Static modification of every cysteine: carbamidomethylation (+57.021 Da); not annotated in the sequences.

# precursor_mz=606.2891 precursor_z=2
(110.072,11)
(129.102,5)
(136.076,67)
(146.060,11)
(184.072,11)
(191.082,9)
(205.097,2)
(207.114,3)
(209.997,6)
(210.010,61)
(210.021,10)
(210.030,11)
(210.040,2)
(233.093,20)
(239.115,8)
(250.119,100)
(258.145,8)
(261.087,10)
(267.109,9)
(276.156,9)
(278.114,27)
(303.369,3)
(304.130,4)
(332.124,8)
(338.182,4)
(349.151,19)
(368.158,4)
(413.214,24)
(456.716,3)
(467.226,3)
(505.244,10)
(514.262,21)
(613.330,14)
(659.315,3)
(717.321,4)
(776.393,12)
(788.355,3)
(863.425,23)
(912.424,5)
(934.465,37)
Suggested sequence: NYASYVTHEK, secure
PTMs: none | Calculated monoisotopic mass: 1210.5619 Da | Bonds covered: 7 of 9 | Observed mass: 1210.564 Da | Order taken from the database: N1-Y2, E9-K10
Assigned peaks:
276.156  y2
413.214  y3
514.262  y4
613.330  y5
776.393  y6
863.425  y7
934.465  y8
278.114  b2
349.151  b3
129.102  y1-H2O
258.145  y2-H2O
261.087  b2-NH3
332.124  b3-NH3
250.119  a2
239.115  int. TH
267.109  int. HE
338.182  int. VTH
368.158  int. THE
467.226  int. VTHE
110.072  imm(H)
136.076  imm(Y)

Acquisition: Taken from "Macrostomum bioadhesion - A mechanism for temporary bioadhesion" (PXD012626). Source species: Macrostomum lignano. Sample details: strain: DV1; material: tail tissue; extract: deglycosylated. The peptides come from proteins digested with trypsin. Spectra were recorded on Q Exactive using HCD fragmentation.